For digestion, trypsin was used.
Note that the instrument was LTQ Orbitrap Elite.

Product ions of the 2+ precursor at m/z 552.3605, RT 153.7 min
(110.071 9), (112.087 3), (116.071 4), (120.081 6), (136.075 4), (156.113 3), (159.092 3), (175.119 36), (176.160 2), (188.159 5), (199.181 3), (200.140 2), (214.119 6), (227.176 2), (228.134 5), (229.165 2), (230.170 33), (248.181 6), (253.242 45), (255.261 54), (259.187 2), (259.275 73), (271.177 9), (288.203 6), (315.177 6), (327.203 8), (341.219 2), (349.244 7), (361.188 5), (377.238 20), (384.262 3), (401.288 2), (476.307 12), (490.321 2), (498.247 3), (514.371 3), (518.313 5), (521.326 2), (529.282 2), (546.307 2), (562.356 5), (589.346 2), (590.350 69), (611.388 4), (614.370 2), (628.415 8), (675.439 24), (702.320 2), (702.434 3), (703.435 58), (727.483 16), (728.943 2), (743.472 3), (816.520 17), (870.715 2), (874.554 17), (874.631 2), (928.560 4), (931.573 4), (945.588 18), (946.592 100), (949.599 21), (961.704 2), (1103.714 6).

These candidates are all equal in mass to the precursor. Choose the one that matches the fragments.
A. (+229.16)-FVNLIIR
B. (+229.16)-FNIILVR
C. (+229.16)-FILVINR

Best fit: A
Series b and y, matched ions: 11 for A, 3 for B and 4 for C.

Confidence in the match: almost certain, 99%
Fragment annotation:
ion	m/z
b3	590.350
b4	703.435
y1	175.119
intact tag	230.170
a4	675.439
b1	377.238
b5	816.520
y6	727.483
b2	476.307
y2-NH3	271.177
y5	628.415
internal-VNL	327.203
a1	349.244
y2	288.203
precursor	1103.714
immonium F	120.081
a3	562.356
y5-NH3	611.388
y4	514.371
immonium R-NH3	112.087
y3-NH3	384.262
internal-NLI	341.219
y3	401.288